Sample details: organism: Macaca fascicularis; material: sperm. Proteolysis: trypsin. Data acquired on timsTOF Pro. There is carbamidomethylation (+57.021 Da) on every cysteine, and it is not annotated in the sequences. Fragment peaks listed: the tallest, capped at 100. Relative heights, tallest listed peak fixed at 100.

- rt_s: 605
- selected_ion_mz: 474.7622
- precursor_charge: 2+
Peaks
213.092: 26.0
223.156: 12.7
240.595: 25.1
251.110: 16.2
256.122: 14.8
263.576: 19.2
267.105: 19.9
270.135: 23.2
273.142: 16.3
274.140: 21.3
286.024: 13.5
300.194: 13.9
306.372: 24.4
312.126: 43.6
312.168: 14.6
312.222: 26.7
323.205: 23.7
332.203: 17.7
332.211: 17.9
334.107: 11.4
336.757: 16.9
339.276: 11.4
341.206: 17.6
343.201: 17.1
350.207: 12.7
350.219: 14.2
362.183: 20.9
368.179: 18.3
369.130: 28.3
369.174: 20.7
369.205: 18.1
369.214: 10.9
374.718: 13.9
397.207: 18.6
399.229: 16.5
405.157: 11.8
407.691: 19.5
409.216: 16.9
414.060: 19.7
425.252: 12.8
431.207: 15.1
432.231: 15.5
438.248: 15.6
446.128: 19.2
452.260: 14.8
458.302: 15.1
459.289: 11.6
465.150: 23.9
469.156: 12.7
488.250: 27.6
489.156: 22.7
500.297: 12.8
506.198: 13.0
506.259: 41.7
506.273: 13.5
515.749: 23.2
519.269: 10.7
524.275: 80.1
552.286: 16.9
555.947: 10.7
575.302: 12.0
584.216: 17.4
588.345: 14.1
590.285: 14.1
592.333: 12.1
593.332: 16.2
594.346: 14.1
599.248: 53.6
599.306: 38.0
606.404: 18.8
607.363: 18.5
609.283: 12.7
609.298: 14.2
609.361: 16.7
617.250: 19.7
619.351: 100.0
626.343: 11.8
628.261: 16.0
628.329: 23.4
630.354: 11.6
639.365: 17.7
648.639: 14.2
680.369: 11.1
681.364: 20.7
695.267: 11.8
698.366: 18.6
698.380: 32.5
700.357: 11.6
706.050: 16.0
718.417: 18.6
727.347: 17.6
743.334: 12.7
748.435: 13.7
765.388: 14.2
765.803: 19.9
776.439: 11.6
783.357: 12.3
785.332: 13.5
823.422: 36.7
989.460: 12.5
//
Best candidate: HIVSSIVGH
Confidence: very likely, 90%
Mods: none
Molecular formula: C42H69N13O12
Calculated monoisotopic mass: 947.5189 Da
Precursor mass error: -9.5 ppm
Backbone bonds with an ion: 4 of 8
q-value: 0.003
Measured neutral mass: 947.510 Da
Stretches of unproven order: H1-I2, V7-H9
Interpreted peaks:
| m/z | ion |
|---|---|
| 619.35 | b6-H2O |
| 524.28 | b5 |
| 599.31 | y6 |
| 698.38 | y7 |
| 718.42 | b7-H2O |
| 332.21 | b3-H2O |
| 312.17 | y3 |
| 350.22 | b3 |
| 506.27 | b5-H2O |
| 425.25 | y4 |
| 223.16 | a2 |
| 680.37 | y7-H2O |